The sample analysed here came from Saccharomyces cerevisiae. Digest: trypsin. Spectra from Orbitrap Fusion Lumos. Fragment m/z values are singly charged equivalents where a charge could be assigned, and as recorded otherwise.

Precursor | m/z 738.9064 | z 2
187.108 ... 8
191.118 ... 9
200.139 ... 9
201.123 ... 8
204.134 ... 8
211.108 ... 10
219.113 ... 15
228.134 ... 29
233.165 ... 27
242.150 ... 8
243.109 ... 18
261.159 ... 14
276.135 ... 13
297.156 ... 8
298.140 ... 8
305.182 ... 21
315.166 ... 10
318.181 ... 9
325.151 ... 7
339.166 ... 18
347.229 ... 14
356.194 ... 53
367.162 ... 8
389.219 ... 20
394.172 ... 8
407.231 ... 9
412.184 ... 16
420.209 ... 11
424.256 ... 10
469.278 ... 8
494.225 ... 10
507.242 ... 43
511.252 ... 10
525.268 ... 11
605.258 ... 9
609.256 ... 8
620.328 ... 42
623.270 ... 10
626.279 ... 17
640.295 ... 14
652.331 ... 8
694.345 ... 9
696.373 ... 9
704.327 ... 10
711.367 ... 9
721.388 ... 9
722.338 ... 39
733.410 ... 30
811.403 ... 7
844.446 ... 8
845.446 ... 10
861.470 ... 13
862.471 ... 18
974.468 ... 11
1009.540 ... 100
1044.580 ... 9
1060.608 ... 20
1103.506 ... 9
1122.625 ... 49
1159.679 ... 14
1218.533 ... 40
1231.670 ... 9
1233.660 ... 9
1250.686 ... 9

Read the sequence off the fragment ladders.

The neutral mass calculated from the precursor m/z 738.9064 and charge 2+ is 1475.798 Da.

In the y series, reading runs from the C-terminus and begins at water plus a proton (19.018):
y2 204.134: +185.116 = perhaps G + K (order unknown)
y3 305.182: +101.048 = T
y4 420.209: +115.027 = D
y5 507.242: +87.033 = S
y6 620.328: +113.086 = L/I
y7 733.410: +113.082 = L/I
y8 861.470: +128.060 = Q
Delta mass, final y ion to intact peptide (MH+): 615.34 = unidentified residues

b series, reading in from the N-terminus, initial value a proton (1.007):
b2 228.134: +227.127 = perhaps A + R, or L/I + N, or Q + V (order unknown)
b3 356.194: +128.060 = Q
b4 469.278: +113.084 = L/I

Joining the ladders at b 469.278 and y 861.470: 147.06 = F

That gives <227.127>QLFQLLSDT<185.116>; these steps do not settle the rest. L stands for leucine or isoleucine, which have the same mass.

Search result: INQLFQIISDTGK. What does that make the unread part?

227.127: IN, 227.127 by calculation
185.116: GK, 185.116 by calculation
Whole peptide: calculated 1475.798 Da, measured 1475.798.

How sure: 99%
Peak identities: 187.108: y_2-NH3; 200.139: a_2; 204.134: y_2; 211.108: b_2-NH3; 228.134: b_2; 305.182: y_3; 339.166: b_3-NH3; 356.194: b_3; 389.219: QLF internal; 420.209: y_4; 469.278: b_4; 507.242: y_5; 620.328: y_6; 733.410: y_7; 844.446: y_8-NH3; 861.470: y_8; 1231.670: y_11-H2O